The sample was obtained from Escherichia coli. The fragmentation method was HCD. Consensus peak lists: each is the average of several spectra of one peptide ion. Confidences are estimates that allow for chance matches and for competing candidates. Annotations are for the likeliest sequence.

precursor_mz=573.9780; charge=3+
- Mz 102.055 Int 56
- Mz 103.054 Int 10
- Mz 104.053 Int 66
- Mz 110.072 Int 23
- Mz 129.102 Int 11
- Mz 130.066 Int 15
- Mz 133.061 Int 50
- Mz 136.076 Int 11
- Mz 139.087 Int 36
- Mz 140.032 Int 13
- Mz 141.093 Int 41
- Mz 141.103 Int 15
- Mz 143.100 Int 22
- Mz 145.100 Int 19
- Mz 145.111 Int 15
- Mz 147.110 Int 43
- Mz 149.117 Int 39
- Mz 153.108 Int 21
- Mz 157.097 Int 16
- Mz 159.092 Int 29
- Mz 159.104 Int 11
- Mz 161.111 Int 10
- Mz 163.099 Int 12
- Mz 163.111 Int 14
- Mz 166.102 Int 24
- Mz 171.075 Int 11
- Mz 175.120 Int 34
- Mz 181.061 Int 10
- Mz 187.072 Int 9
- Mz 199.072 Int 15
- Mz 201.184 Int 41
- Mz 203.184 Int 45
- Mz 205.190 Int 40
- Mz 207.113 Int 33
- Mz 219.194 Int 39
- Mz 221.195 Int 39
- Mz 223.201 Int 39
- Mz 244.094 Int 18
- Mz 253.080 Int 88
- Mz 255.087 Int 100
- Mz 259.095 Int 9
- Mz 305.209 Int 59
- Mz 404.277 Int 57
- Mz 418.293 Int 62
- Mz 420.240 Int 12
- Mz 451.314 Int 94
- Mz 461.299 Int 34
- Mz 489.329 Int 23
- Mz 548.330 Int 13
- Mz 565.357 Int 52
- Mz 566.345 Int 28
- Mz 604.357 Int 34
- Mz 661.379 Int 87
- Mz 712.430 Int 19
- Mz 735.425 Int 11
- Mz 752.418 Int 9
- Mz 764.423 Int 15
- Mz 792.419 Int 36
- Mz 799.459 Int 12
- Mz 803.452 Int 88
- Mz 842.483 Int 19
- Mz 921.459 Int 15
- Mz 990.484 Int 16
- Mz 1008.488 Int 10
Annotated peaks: 451.31 y1 +K[+304.2054]; 565.36 y2 +N; 712.43 y3 +F; 799.46 y4 +S; 418.29 b1 +[+304.2054]-L; 489.33 b2 +A; 604.36 b3 +D; 661.38 b4 +G; 792.42 b5 +M; 921.46 b6 +E; 1008.49 b7 +S; 548.33 y2-NH3; 990.48 b7-H2O; 764.42 a5; 244.09 internal-ADG; 102.06 imm(E); 104.05 imm(M); 305.21 intact tag
Sequence: [+304.2054]-LADGMESFNK[+304.2054]
P(correct): 0.99
Runners-up: n/a
Calculated mass: 1718.9123 Da
Intensity explained: 34%
Bonds covered: 9 of 9
From protein: Fumarate hydratase class II (fumC, P05042)
Protein positions: 376-385
Species: Escherichia coli
Order not fixed by the main ion series: none